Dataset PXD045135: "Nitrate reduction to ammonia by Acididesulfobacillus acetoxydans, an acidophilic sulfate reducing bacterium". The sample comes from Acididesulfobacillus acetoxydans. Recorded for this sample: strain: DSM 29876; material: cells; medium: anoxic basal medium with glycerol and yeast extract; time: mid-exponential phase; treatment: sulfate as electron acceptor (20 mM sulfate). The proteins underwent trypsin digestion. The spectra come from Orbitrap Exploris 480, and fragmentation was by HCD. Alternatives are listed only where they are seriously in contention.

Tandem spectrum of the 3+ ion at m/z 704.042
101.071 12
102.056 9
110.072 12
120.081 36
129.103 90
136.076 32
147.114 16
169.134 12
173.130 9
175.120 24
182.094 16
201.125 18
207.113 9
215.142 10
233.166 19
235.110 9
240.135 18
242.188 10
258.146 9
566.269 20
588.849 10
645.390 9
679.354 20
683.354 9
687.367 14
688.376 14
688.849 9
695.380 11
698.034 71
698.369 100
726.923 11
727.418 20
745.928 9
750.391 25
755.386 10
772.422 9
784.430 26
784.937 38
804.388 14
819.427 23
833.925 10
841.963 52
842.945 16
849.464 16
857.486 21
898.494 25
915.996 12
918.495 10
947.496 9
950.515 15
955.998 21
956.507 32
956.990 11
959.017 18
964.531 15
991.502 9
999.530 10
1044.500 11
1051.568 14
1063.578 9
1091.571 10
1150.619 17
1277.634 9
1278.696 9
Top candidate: QADLDDYLFKLEEAKRR
How sure: 99%
Formula: C93H148N26O30
Monoisotopic mass: 2109.0855 Da
Intensity explained: 44%
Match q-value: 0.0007
From protein: Threonine--tRNA ligase (thrS, A0A8S0Y1T8)
Marked peaks: 101.071 is a1 | 102.056 is imm(E) | 120.081 is imm(F) | 136.076 is imm(Y) | 175.120 is y1 | 182.094 is b2-H2O | 588.849 is y9++ | 645.390 is y10++ | 698.034 is precursor-H2O+++ | 698.369 is precursor-NH3+++ | 726.923 is y11++ | 784.430 is y12++ | 784.937 is y12++ iso1 | 841.963 is y13++ | 898.494 is y14++ | 947.496 is y15-NH3++ | 955.998 is y15++ | 956.507 is y15++ iso1